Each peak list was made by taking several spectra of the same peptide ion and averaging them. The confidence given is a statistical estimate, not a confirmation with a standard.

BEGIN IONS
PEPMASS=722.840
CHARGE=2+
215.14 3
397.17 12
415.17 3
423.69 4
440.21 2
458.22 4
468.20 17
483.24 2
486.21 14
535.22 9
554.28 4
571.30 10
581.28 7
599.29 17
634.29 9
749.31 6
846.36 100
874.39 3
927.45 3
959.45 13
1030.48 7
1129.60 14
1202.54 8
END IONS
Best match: ELGDALPDVGMGDR [0.99]
Chemical formula: C59H97N17O23S; Matched intensity: 90%; Cleavages seen: 7 of 13; Order not shown by the fragments: E1-L2, G3-D4, G10-R14
Identified fragments: y5+ 535.22; y6+ 634.29; y7+ 749.31; y8+ 846.36; y8++ 423.69; y9+ 959.45; y10+ 1030.48; y12+ 1202.54; b4+ 415.17; b5+ 486.21; b6+ 599.29; b4-H2O+ 397.17; b5-H2O+ 468.20; b6-H2O+ 581.28; a2+ 215.14; a5+ 458.22; a6+ 571.30

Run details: The sample was taken from Zea mays. Fragmentation technique: CID.